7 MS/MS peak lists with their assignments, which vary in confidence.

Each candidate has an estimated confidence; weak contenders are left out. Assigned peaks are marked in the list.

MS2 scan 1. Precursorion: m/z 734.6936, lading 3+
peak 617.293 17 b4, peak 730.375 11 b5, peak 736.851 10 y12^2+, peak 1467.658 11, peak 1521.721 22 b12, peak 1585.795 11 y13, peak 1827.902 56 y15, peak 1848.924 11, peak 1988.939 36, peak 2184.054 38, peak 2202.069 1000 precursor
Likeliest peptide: K[hydroxyisobutyryl]C[Carbamidomethyl]LELFSELAEDKENYK [possible, 40%]

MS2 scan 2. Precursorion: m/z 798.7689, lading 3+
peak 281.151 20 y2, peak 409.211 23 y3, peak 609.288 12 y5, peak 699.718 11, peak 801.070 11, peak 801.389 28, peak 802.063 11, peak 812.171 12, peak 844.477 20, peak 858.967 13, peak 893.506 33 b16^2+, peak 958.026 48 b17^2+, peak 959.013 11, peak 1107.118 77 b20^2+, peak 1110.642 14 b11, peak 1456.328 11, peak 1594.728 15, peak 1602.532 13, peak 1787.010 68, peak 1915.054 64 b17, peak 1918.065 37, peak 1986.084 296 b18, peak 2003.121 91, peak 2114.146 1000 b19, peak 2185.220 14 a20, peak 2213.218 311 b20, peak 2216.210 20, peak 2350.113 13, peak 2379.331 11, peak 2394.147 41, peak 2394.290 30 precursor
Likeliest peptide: GLVMVKPGSIQPHQK[hydroxyisobutyryl]VEAQVY [possible, 40%]

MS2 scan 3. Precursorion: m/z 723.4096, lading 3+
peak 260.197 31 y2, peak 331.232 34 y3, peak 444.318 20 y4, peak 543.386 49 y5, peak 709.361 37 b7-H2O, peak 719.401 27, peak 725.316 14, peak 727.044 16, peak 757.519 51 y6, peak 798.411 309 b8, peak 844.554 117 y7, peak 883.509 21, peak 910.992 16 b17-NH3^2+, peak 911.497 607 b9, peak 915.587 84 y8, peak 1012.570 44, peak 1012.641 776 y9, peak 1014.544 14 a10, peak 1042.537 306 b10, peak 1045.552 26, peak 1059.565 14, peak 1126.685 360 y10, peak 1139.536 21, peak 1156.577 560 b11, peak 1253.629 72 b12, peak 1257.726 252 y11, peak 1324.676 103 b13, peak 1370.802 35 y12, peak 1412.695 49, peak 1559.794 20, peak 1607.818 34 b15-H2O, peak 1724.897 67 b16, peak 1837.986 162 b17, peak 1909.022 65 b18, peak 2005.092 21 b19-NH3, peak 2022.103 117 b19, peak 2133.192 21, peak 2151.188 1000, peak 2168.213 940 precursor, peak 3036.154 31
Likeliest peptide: RPISADSAIMNPASK[hydroxyisobutyryl]VIALK [probable, 90%]

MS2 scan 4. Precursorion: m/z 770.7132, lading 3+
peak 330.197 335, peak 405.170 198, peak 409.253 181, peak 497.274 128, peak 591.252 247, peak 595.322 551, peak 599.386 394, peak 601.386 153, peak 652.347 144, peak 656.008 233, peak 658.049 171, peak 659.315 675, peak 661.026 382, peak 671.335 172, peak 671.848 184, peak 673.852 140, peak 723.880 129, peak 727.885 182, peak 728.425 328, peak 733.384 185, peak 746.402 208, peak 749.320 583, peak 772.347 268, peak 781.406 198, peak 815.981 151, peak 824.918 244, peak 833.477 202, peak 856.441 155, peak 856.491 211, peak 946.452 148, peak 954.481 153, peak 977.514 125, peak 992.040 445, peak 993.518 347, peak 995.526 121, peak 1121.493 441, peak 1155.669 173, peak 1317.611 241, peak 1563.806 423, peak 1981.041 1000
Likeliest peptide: unknown

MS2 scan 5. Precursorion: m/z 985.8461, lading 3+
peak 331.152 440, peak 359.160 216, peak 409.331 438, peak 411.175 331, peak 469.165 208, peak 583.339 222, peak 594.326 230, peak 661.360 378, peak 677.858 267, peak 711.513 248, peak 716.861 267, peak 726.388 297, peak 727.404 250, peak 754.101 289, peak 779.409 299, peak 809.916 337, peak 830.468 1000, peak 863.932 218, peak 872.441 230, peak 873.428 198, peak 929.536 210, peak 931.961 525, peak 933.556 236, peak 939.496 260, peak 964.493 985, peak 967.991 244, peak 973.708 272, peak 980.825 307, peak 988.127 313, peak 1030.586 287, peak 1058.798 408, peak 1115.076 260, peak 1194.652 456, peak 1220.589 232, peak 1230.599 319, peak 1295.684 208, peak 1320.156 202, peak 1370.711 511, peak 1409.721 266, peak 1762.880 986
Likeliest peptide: no confident match

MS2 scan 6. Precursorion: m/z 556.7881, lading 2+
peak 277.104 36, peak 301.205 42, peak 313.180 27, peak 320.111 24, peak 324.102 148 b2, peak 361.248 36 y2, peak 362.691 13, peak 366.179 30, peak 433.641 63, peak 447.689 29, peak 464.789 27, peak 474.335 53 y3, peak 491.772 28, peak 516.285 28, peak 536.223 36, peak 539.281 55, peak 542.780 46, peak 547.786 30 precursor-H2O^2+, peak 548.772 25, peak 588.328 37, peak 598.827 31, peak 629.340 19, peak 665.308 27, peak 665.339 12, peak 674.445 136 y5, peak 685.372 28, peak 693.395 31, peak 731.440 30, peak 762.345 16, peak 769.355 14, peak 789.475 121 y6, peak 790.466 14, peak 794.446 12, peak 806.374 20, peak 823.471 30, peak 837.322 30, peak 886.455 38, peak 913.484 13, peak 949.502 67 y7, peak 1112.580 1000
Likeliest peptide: YC[Carbamidomethyl]DSLLK[hydroxyisobutyryl]K [likely, 80%] or YC[Carbamidomethyl]DSLLKK[hydroxyisobutyryl] [unlikely, 10%]
The doubt is over which residue is modified.

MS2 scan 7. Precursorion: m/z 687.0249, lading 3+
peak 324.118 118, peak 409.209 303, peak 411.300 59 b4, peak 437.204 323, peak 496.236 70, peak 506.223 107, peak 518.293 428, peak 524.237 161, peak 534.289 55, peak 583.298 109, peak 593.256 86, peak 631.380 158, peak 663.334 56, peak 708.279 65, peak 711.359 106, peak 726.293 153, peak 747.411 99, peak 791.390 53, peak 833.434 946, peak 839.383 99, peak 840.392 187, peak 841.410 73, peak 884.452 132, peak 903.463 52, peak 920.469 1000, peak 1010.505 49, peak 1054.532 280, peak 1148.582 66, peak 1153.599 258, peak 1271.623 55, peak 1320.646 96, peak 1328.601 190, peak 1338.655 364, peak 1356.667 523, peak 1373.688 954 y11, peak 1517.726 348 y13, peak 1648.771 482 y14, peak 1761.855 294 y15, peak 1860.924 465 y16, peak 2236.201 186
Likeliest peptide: VVVLMGSTSDLGHC[Carbamidomethyl]EK[hydroxyisobutyryl]IK [unlikely, 35%]

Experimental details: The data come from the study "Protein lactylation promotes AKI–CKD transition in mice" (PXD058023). Source species: Mus musculus. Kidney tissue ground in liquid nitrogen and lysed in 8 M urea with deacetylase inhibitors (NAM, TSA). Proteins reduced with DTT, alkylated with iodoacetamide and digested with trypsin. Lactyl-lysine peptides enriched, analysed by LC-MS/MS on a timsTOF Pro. Protein cleavage by trypsin. The instrument used was timsTOF Pro. Fragments with a clear isotope pattern were recalculated as singly charged ions.